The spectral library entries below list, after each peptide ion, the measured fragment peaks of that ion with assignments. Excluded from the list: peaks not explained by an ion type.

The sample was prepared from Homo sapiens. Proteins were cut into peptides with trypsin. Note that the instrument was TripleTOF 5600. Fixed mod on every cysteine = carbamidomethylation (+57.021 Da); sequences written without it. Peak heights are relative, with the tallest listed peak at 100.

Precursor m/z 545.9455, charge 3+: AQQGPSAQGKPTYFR
mz[155.083]=6 internal-GP
mz[175.123]=5 y1
mz[183.078]=18 b2-NH3
mz[186.126]=7 internal-GK
mz[200.104]=31 b2
mz[285.139]=7 y4-NH3 2+
mz[328.156]=6 b3
mz[485.255]=6 y3
mz[534.288]=7 y9 2+
mz[540.280]=5 prec-NH3 3+
mz[577.799]=7 y10 2+
mz[586.302]=9 y4
mz[626.336]=23 y11 2+
mz[654.842]=42 y12 2+
mz[683.354]=100 y5
mz[709.875]=13 y13-H2O 2+
mz[710.346]=20 y13-NH3 2+
mz[710.377]=19 y13-H2O 2+ 13C
mz[718.869]=16 y13 2+
mz[719.376]=24 y13 2+ 13C
mz[811.460]=6 y6
mz[868.474]=31 y7
mz[996.540]=11 y8
mz[1067.564]=11 y9
ID confidence: very strong, 99%

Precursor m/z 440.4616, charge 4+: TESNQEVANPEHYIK
mz[84.044]=53 E-H2O immonium
mz[86.098]=42 L/I immonium
mz[110.071]=25 H immonium
mz[129.100]=38 y1-H2O
mz[136.076]=25 Y immonium
mz[147.111]=28 y1
mz[203.100]=42 a2
mz[231.101]=55 b2
mz[393.715]=63 y6 2+
mz[414.163]=36 b4-H2O
mz[432.168]=27 b4
mz[450.724]=25 y7 2+
mz[543.206]=41 b5-NH3
mz[560.229]=28 b5
mz[560.308]=44 y4
mz[689.276]=27 b6
mz[786.405]=100 y6
mz[900.461]=31 y7
mz[971.499]=41 y8
ID confidence: very strong, 99%

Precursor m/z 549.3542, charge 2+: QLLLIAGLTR
mz[86.095]=43 L/I immonium
mz[175.120]=14 y1
mz[214.151]=42 a2
mz[224.137]=17 b2-H2O
mz[225.125]=9 b2-NH3
mz[227.174]=13 internal-LL
mz[242.145]=48 b2
mz[276.164]=13 y2
mz[337.226]=10 b3-H2O
mz[338.205]=33 b3-NH3
mz[355.236]=32 b3
mz[446.276]=31 y4
mz[450.306]=10 b4-H2O
mz[451.286]=23 b4-NH3
mz[468.318]=11 b4
mz[517.306]=76 y5
mz[540.354]=58 prec-H2O 2+
mz[563.390]=10 b5-H2O
mz[630.398]=88 y6
mz[743.471]=71 y7
mz[856.571]=100 y8
mz[969.645]=18 y9
ID confidence: very strong, 99%

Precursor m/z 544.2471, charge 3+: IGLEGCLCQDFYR
mz[136.074]=12 Y immonium
mz[175.115]=17 y1
mz[243.130]=10 y3 2+
mz[284.194]=12 b3
mz[338.176]=28 y2
mz[355.662]=11 y5-H2O 2+
mz[413.242]=20 b4
mz[444.685]=13 y6 2+
mz[485.246]=48 y3
mz[600.280]=79 y4
mz[630.288]=38 b6
mz[711.314]=45 y5-NH3
mz[728.343]=100 y5
mz[871.331]=15 y6-NH3
mz[888.379]=78 y6
mz[984.432]=12 y7-NH3
mz[1001.457]=13 y7
ID confidence: very strong, 99%